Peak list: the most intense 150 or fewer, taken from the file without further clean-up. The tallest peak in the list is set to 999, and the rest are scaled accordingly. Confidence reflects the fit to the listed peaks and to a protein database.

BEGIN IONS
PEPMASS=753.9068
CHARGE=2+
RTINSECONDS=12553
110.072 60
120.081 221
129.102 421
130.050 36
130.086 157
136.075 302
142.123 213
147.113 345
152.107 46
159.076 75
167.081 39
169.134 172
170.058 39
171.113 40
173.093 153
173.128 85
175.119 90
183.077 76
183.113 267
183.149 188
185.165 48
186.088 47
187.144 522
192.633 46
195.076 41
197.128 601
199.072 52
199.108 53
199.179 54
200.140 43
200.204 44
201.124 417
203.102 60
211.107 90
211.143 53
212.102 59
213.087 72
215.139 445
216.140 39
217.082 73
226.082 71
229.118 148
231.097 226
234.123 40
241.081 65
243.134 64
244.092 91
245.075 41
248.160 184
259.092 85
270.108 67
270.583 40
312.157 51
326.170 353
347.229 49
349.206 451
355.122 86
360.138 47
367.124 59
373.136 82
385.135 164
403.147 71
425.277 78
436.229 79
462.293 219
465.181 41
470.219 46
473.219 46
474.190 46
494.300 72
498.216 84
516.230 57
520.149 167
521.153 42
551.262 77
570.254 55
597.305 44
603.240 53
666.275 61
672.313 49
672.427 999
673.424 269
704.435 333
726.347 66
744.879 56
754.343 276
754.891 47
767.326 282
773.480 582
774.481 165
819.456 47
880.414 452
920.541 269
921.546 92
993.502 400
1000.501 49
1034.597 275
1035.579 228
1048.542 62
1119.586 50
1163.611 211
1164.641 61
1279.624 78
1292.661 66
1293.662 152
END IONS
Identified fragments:
120.081 imm. F
129.102 y1-H2O
130.086 y1-NH3
147.113 y1
171.113 int TP-CO
183.149 int PI-CO
187.144 a2
197.128 b2-H2O
199.108 int TP
203.102 int TT
211.143 int PI
213.087 int TE-H2O
215.139 b2
216.140 b2 13C
226.082 int EN-H2O
231.097 int TE
241.081 int EE-H2O
244.092 int EN
248.160 y2
259.092 int EE
326.170 b3-H2O
349.206 y3
355.122 int EEN-H2O
360.138 int TEE
373.136 int EEN
425.277 int TPIL
462.293 y4
473.219 b4
672.427 y6
673.424 y6 13C
773.480 y7
774.481 y7 13C
920.541 y8
921.546 y8 13C
1034.597 y9
1163.611 y10
1292.661 y11
Top candidate: LTEENFTPILTTK
How sure: 99%
Mods: none
Calculated mass: 1505.7977 Da
Explained intensity: 54%

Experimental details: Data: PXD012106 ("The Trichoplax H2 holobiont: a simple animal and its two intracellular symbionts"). This one is from Trichoplax sp. H2. Sample details: material: whole animals. Protein digestion was performed with trypsin. Spectra were recorded on Q Exactive using HCD fragmentation.